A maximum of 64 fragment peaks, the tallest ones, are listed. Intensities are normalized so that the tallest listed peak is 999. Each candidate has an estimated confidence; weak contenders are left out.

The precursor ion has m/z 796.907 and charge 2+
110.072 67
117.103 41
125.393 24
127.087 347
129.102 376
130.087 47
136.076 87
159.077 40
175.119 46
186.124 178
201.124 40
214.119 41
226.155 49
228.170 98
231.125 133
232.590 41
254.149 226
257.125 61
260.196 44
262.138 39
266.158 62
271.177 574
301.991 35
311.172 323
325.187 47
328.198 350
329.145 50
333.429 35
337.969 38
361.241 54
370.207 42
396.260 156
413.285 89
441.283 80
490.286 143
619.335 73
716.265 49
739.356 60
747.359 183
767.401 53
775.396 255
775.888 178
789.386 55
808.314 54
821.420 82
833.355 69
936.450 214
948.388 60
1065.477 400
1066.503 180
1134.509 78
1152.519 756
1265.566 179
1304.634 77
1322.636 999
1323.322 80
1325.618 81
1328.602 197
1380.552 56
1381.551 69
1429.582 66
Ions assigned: 260.196 -> y2 | 361.241 -> y3 | 490.286 -> y4 | 619.335 -> y5 | 821.420 -> y7 | 936.450 -> y8 | 1065.477 -> y9 | 1152.519 -> y10 | 1322.636 -> y12 | 271.177 -> b2 | 328.198 -> b3 | 441.283 -> b4 | 129.102 -> y1-H2O | 130.087 -> y1-NH3 | 1134.509 -> y10-H2O | 1304.634 -> y12-H2O | 254.149 -> b2-NH3 | 311.172 -> b3-NH3 | 413.285 -> a4 | 186.124 -> int. KG | 201.124 -> int. LS
Candidates:
  (carb)-VKGLSEDTTEETLK: 98%
Modifications: carbamylation on the N-terminus
Chemical formula: C66H113N17O28
Explained intensity: 60%
Protein: Nucleolin (NCL, P19338)
Position in protein: 576-589
Observed mass: 1591.799 Da

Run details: Sampled organism(s): Homo sapiens. Recorded for this sample: strain: LoVo. The spectra were recorded with HCD fragmentation.